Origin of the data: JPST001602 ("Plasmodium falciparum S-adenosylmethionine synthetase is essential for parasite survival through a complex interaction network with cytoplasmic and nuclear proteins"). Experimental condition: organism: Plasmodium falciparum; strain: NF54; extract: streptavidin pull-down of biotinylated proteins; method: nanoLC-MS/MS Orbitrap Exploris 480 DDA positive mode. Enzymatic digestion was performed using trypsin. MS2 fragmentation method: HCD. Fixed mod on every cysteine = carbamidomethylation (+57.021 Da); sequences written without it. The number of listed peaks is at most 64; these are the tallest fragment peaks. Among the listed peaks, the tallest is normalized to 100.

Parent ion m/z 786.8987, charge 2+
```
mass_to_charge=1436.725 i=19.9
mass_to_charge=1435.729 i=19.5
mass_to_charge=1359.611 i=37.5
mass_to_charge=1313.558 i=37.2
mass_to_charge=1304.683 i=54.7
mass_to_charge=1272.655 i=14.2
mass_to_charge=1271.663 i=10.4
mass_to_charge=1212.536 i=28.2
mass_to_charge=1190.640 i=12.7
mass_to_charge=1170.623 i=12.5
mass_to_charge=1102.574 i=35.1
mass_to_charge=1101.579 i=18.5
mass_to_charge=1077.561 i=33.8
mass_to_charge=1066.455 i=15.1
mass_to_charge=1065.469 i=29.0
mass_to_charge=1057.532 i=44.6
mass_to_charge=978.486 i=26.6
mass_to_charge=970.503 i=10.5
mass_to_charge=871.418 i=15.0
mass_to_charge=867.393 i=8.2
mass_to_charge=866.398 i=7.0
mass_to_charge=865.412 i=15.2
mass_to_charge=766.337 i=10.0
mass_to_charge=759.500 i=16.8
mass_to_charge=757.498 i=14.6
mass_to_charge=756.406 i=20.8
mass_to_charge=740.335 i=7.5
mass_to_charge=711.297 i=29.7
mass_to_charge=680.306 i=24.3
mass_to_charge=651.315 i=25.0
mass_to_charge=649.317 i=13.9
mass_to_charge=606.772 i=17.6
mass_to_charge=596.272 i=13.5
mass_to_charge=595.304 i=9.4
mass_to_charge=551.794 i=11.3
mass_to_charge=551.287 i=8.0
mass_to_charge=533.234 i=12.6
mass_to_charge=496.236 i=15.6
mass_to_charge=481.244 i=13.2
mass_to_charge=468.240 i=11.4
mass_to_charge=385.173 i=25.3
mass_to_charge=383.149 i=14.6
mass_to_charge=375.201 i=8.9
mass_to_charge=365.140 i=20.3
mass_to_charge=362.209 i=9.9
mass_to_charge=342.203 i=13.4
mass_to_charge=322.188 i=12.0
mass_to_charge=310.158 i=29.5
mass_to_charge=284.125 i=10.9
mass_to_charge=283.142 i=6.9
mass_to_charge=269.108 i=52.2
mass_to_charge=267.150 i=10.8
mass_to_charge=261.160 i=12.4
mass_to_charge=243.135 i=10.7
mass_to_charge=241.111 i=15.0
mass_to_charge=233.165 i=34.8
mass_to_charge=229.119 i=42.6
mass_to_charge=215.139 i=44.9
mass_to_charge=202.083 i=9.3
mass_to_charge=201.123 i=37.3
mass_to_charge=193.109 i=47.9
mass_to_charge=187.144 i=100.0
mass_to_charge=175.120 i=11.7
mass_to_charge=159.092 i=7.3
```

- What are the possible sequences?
  1. HMNIVLVDAEEFR [0.99]

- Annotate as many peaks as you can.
  175.120 y1 | 241.111 a2 | 269.108 b2 | 322.188 y2 | 365.140 b3-H2O | 383.149 b3 | 468.240 a4 | 481.244 y8-NH3 2+ | 496.236 b4 | 595.304 b5 | 651.315 y5 | 766.337 y6 | 865.412 y7 | 978.486 y8 | 1077.561 y9 | 1190.640 y10 | 1304.683 y11 | 1435.729 y12 | 1436.725 y12 13C

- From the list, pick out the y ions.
  y1, y2, y5, y6, y7, y8, y9, y10, y11 and y12.

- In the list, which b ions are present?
  b2, b3, b4 and b5.

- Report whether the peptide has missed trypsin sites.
  None present.